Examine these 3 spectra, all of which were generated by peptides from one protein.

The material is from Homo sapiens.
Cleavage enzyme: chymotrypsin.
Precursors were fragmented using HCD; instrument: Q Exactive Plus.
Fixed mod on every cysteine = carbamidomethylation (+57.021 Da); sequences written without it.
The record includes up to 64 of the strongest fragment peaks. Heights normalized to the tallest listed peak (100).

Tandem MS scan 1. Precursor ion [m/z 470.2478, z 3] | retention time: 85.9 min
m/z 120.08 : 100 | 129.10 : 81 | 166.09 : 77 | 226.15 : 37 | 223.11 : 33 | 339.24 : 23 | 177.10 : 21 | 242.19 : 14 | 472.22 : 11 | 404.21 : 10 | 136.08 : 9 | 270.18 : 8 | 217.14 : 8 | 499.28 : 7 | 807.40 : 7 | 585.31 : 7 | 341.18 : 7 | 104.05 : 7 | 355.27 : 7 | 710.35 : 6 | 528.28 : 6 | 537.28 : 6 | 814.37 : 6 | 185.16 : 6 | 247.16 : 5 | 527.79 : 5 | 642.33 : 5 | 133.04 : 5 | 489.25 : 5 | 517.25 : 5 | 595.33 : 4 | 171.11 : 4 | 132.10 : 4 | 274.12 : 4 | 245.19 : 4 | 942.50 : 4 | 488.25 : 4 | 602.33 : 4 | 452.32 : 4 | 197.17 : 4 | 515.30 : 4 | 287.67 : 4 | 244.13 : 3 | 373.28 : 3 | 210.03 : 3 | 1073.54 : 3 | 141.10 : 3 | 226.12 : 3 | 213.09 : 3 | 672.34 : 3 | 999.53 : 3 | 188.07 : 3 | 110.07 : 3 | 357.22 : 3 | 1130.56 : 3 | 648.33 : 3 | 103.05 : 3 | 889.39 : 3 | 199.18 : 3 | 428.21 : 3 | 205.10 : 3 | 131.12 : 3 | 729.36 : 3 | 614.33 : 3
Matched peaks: 166.09 -> y1+ +F, 223.11 -> y2+ +G, 595.33 -> y5+ +KMI, 710.35 -> y6+ +D, 807.40 -> y7+ +P, 404.21 -> y7++, 648.33 -> y11++, 242.19 -> b2+ +IK, 355.27 -> b3+ +I, 515.30 -> b4+ +C, 602.33 -> b5+ +S, 942.50 -> b8+ +PDK, 1073.54 -> b9+ +M, 537.28 -> b9++, 205.10 -> y2-H2O+, 585.31 -> b5-NH3+, 528.28 -> b9-H2O++, 171.11 -> internal IG, 213.09 -> internal PD, 244.13 -> internal DK, 274.12 -> internal IC, 341.18 -> internal PDK, 428.21 -> internal SPDK, 472.22 -> internal PDKM, 488.25 -> internal DKMI, 642.33 -> internal PDKMIG, 104.05 -> imm. M, 120.08 -> imm. F, 133.04 -> imm. C(cam)
Best match: IKICSPDKMIGF
Probability correct: 0.99

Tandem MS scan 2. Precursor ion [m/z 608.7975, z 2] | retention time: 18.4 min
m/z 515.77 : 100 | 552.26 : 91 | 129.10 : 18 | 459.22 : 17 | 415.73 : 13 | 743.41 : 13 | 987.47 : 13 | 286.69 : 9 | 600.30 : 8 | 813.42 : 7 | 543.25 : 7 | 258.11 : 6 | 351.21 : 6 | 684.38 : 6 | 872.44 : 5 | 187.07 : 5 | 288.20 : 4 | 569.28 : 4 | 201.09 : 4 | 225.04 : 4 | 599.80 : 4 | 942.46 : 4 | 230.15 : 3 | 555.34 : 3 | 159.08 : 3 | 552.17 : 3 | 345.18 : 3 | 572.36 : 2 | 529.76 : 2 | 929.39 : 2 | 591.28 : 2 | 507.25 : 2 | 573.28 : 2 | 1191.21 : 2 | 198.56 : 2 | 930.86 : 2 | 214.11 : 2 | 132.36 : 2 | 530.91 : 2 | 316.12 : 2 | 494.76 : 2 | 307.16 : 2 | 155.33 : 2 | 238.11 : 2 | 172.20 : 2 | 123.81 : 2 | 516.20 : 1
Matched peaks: 288.20 -> y2+ +RL, 572.36 -> y4+ +QR, 351.21 -> y5++ +E, 415.73 -> y6++ +E, 515.77 -> y8++ +AE, 573.28 -> y9++ +D, 187.07 -> b2+ +AD, 258.11 -> b3+ +A, 516.20 -> b5+ +EE, 929.39 -> b8+ +EQR, 543.25 -> b9++ +R, 555.34 -> y4-NH3+, 684.38 -> y5-NH3+, 813.42 -> y6-NH3+, 942.46 -> y7-NH3+, 507.25 -> y8-NH3++, 159.08 -> a2+, 599.80 -> p-H2O++, 600.30 -> p-NH3++, 201.09 -> internal AE, 316.12 -> internal DAE
Best match: ADAEEEQRRL
Probability correct: 0.99

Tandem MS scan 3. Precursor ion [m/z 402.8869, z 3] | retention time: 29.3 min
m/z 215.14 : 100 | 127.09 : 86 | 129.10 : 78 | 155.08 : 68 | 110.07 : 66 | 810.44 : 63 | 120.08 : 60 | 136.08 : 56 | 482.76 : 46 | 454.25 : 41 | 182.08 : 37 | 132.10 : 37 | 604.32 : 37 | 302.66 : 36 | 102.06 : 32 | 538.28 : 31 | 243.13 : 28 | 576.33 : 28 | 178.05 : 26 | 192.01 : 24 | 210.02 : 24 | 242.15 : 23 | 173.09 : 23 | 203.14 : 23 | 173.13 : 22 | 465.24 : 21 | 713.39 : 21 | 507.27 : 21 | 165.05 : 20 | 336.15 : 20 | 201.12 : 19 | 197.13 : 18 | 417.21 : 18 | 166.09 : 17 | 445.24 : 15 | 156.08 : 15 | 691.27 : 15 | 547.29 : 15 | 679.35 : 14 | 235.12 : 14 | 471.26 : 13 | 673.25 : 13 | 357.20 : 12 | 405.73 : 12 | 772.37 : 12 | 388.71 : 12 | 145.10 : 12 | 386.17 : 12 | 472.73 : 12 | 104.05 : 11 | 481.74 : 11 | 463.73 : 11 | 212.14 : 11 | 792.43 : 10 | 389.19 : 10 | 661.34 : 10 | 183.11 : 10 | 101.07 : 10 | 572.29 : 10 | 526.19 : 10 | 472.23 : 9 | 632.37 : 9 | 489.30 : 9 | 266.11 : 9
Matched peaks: 132.10 -> y1+ +L, 203.14 -> y2+ +A, 489.30 -> y5+ +GKT, 576.33 -> y6+ +S, 713.39 -> y7+ +H, 357.20 -> y7++, 810.44 -> y8+ +P, 405.73 -> y8++, 454.25 -> y9++ +P, 482.76 -> y10++ +G, 547.29 -> y11++ +E, 243.13 -> b2+ +LE, 538.28 -> b11++, 792.43 -> y8-H2O+, 445.24 -> y9-H2O++, 215.14 -> a2+, 389.19 -> internal GPPH, 507.27 -> internal PHSGK, 604.32 -> internal PPHSGK, 102.06 -> imm. E, 110.07 -> imm. H
Best match: LEGPPHSGKTAL
Probability correct: 0.99

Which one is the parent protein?
Vesicle-fusing ATPase (NSF, P46459).

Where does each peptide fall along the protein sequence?
ADAEEEQRRL (307-316), LEGPPHSGKTAL (541-552), IKICSPDKMIGF (565-576).

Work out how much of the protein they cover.
Residue count: 34 covered of 744 total (5%).